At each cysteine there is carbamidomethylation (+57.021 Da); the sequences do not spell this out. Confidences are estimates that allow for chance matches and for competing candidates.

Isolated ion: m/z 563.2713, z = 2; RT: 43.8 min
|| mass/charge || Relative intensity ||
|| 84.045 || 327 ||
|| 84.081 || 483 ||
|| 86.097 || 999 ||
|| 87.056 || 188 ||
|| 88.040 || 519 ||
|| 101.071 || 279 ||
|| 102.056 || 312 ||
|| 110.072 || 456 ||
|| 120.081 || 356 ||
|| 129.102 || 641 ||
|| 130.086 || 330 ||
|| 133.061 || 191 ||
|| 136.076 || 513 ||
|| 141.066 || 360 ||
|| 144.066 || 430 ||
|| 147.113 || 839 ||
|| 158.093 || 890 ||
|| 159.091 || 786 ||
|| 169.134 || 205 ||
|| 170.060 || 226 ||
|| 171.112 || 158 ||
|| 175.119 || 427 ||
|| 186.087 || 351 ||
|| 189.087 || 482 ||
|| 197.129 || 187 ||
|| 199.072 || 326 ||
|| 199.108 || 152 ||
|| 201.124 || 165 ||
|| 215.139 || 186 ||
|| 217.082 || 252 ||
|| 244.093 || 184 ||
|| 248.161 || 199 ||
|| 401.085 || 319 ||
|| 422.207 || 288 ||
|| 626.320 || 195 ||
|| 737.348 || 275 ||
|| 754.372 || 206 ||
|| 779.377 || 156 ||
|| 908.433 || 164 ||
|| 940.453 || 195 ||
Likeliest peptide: NAWQNTYTK - 99%
Elemental formula: C50H72N14O16; Monoisotopic mass: 1124.5251 Da; Precursor mass error: +2.6 ppm; Bonds covered: 5 of 8; Protein: Secreted protein (nspg-10, Q19591); Position in protein: 177-185; Protein's organism: Caenorhabditis elegans
Assigned peaks: {"immonium Q-NH3": 84.045, "immonium K-NH3": 84.081, "a1": 87.056, "immonium Q": 101.071, "y1-H2O": 129.102, "y1-NH3": 130.086, "immonium Y": 136.076, "y1": 147.113, "a2": 158.093, "immonium W": 159.091, "b2": 186.087, "y2": 248.161, "y5": 626.320, "y6-NH3": 737.348, "y6": 754.372, "y7": 940.453}

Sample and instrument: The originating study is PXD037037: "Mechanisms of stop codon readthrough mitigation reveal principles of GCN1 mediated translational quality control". Species in the dataset: Caenorhabditis elegans and Homo sapiens. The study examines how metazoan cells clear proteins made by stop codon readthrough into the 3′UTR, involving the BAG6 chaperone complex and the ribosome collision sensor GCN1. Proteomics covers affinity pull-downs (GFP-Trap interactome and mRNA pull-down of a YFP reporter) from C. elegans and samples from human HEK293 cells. Cleaved with trypsin. Peptides were fragmented with HCD and the spectra were recorded on Q Exactive HF.